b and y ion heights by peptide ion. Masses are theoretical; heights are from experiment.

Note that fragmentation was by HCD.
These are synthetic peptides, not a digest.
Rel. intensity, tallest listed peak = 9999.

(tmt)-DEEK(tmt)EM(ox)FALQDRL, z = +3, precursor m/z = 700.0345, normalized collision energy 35
<pre>
132.102 / 286 <y1>
288.203 / 9999 <y2>
345.197 / 5712 <b1>
403.230 / 571 <y3>
474.240 / 2285 <b2>
480.774 / 1999 <b4++>
531.289 / 5429 <y4>
545.295 / 4855 <b5++>
603.282 / 1428 <b3>
618.813 / 1428 <b6++>
644.373 / 1142 <y5>
692.347 / 1428 <b7++>
715.410 / 1428 <y6>
727.866 / 2571 <b8++>
784.408 / 857 <b9++>
848.437 / 857 <b10++>
862.478 / 1428 <y7>
877.453 / 571 <y12++>
905.950 / 1428 <b11++>
</pre>

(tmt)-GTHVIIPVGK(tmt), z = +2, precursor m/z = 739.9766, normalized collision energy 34
<pre>
287.192 / 500 <b1>
376.276 / 1800 <y1>
388.239 / 1100 <b2>
433.297 / 1800 <y2>
525.298 / 3000 <b3>
532.366 / 400 <y3>
624.367 / 3999 <b4>
629.418 / 9999 <y4>
737.451 / 4799 <b5>
742.502 / 3100 <y5>
850.535 / 4799 <b6>
855.586 / 2199 <y6>
954.655 / 1000 <y7>
1046.656 / 300 <b8>
1091.714 / 300 <y8>
</pre>

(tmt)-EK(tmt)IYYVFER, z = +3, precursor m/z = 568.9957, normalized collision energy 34
<pre>
175.119 / 9398 <y1>
226.119 / 200 <y3++>
304.162 / 400 <y2>
358.739 / 2400 <b2++>
359.213 / 1000 <b1>
415.281 / 2600 <b3++>
451.230 / 600 <y3>
496.813 / 4799 <b4++>
550.298 / 800 <y4>
578.344 / 8798 <b5++>
627.879 / 9999 <b6++>
673.887 / 1700 <y8++>
701.413 / 4299 <b7++>
713.362 / 1100 <y5>
765.934 / 5097 <b8++>
829.555 / 200 <b3>
876.425 / 1000 <y6>
989.509 / 500 <y7>
992.618 / 200 <b4>
1254.750 / 100 <b6>
</pre>

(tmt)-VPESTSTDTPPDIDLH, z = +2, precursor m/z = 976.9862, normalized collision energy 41
<pre>
156.077 / 9999 <y1>
269.161 / 1999 <y2>
329.239 / 6498 <b1>
384.188 / 700 <y3>
426.291 / 200 <b2>
497.272 / 300 <y4>
555.334 / 1300 <b3>
642.366 / 800 <b4>
709.352 / 400 <y6>
743.414 / 700 <b5>
806.404 / 900 <y7>
830.446 / 500 <b6>
931.493 / 200 <b7>
1046.520 / 1800 <b8>
1147.568 / 400 <b9>
</pre>

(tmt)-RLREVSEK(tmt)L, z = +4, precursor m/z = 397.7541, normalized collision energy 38
<pre>
132.102 / 6332 <y1>
193.639 / 1333 <b1++>
219.157 / 1666 <b3+++>
250.181 / 167 <b2++>
262.171 / 7499 <b4+++>
295.194 / 1000 <b5+++>
324.205 / 3501 <b6+++>
328.232 / 3166 <b3++>
367.219 / 5668 <b7+++>
386.271 / 1000 <b1>
392.753 / 2500 <b4++>
442.287 / 1999 <b5++>
485.803 / 2500 <b6++>
486.305 / 3166 <b8+++>
489.360 / 9999 <y2>
499.355 / 333 <b2>
545.327 / 333 <y7++>
550.325 / 6166 <b7++>
601.869 / 333 <y8++>
618.402 / 1333 <y3>
705.434 / 833 <y4>
804.503 / 167 <y5>
1099.642 / 500 <b7>
</pre>

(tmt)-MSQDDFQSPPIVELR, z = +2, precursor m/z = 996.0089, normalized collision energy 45
<pre>
175.119 / 6601 <y1>
288.203 / 6000 <y2>
361.211 / 4899 <b1>
417.246 / 600 <y3>
448.243 / 2500 <b2>
516.314 / 600 <y4>
576.301 / 1400 <b3>
593.335 / 300 <y10++>
629.398 / 300 <y5>
691.328 / 3701 <b4>
708.362 / 200 <y12++>
726.451 / 800 <y6>
806.355 / 9999 <b5>
823.504 / 2099 <y7>
910.536 / 600 <y8>
953.424 / 1899 <b6>
1081.482 / 1000 <b7>
1185.663 / 1200 <y10>
1300.690 / 300 <y11>
</pre>

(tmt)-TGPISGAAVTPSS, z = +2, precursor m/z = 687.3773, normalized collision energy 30
<pre>
193.082 / 900 <y2>
290.135 / 9999 <y3>
331.218 / 300 <b1>
388.239 / 300 <b2>
391.182 / 2900 <y4>
598.376 / 1100 <b4>
685.408 / 400 <b5>
742.430 / 1100 <b6>
813.467 / 2099 <b7>
884.504 / 5097 <b8>
983.572 / 3999 <b9>
1084.620 / 5800 <b10>
</pre>